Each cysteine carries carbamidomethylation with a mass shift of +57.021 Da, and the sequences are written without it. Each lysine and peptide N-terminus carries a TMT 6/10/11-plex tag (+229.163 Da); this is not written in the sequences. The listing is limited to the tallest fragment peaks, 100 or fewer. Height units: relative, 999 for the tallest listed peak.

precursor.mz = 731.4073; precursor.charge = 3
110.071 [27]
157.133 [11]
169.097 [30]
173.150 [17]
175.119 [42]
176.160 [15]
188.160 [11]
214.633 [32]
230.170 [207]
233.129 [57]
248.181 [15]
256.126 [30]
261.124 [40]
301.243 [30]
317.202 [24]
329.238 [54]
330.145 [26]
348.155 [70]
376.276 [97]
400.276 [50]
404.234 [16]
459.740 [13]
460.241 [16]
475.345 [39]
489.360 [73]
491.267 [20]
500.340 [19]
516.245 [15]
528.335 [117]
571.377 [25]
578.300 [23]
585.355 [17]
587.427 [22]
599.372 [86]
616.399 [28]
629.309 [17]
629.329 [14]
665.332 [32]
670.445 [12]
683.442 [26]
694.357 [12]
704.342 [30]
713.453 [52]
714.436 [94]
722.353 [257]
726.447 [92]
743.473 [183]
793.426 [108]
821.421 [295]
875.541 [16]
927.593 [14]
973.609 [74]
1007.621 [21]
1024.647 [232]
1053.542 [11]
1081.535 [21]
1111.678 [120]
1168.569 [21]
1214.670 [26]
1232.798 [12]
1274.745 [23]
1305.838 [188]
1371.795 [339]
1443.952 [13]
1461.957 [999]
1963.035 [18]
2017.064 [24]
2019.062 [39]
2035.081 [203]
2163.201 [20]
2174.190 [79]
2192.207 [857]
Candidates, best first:
* SSSSSGVPYSPAIPNKR, probability 99%
Chemical formula: C90[13C]8H160N24[15N]2O30
Explained intensity: 52%
Bond coverage: 13 of 16
Protein match: Exocyst complex component 7 (EXOC7, Q9UPT5)
Location: 241-257
Precursor neutral mass: 2191.200 Da
Order not fixed by the main ion series: A12-I13, P14-K16
Fragment assignments: 175.119 y1; 743.473 y4; 927.593 y6; 1024.647 y7; 1111.678 y8; 1274.745 y9; 1371.795 y10; 317.202 b1; 404.234 b2; 491.267 b3; 578.300 b4; 665.332 b5; 722.353 b6; 821.421 b7; 1081.535 b9; 1168.569 b10; 726.447 y4-NH3; 1007.621 y7-NH3; 704.342 b6-H2O; 694.357 a6; 793.426 a7; 1053.542 a9; 2192.207 parent; 330.145 internal PYS-H2O; 348.155 internal PYS; 516.245 internal PYSPA; 629.329 internal PYSPAI; 230.170 intact tag

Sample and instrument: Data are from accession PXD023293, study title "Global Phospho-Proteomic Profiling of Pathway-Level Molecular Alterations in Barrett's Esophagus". Sample organism: Homo sapiens. The sample: material: esophageal biopsy; multiplexed: Barrett's esophagus, paired adjacent normal and non-Barrett's control biopsies. Proteolysis was carried out with trypsin. Data acquired on Q Exactive HF-X. Fragment m/z values are singly charged equivalents where a charge could be assigned, and as recorded otherwise.